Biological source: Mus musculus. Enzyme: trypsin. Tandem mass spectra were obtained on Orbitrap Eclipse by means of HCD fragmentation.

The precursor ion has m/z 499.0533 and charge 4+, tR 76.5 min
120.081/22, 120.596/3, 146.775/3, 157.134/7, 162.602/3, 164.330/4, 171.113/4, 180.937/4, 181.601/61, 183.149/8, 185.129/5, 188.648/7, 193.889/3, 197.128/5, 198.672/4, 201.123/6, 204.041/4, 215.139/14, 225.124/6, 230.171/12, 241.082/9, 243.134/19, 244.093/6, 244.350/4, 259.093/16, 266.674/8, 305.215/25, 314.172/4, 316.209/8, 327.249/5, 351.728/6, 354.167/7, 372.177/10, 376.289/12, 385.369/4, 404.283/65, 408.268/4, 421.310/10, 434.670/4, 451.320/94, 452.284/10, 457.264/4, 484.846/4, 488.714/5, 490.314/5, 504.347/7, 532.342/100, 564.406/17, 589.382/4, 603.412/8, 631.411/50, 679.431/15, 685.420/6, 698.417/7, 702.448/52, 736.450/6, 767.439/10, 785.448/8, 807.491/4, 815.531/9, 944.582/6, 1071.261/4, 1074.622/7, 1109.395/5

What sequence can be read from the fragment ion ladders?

Neutral mass 1992.184 Da (precursor m/z 499.0533, 4+).

y series, read from the C-terminus, starting from water plus a proton (19.018):
y1 451.320: +432.302 = K(+304.21)
y2 564.406: +113.086 = L/I
y3 679.431: +115.025 = D
y4 807.491: +128.060 = Q
Subtract the last y ion from the whole peptide (MH+): 1185.70 = an unread stretch

Beginning at a proton (1.007), read the b ions from the N-terminus:
b1 404.283: +403.276 = V with the terminal +304.21
b2 532.342: +128.059 = Q
b3 631.411: +99.069 = V
b4 702.448: +71.037 = A
b5 815.531: +113.083 = L/I
b6 944.582: +129.051 = E

b 944.582 plus y 807.491 differs from the neutral mass plus two protons by 242.13 = perhaps E + L/I (order unknown)

Putting the steps together: [TMTpro]-VQVALE<gap 242.13>QDLK[TMTpro]. This is not a full sequence. Read L as L or I.

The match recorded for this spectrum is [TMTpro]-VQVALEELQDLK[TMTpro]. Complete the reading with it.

242.13: EL, 242.127 by calculation
Calculated mass 1992.175 Da; observed 1992.184 Da.

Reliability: 0.99
Ion assignments: internal AL-CO (157.134) | internal VA (171.113) | internal AL (185.129) | internal LE-CO (215.139) | internal LE-H2O (225.124) | internal EE-H2O (241.082) | internal LE (243.134) | internal QD (244.093) | internal EE (259.093) | intact tag (305.215) | internal ALE (314.172) | internal LEE-H2O (354.167) | internal LEE (372.177) | a1 (376.289) | b1 (404.283) | y1 (451.320) | a2 (504.347) | b2 (532.342) | y2 (564.406) | a3 (603.412) | b3 (631.411) | y3 (679.431) | b4-NH3 (685.420) | b4 (702.448) | y4 (807.491) | b5 (815.531) | b6 (944.582)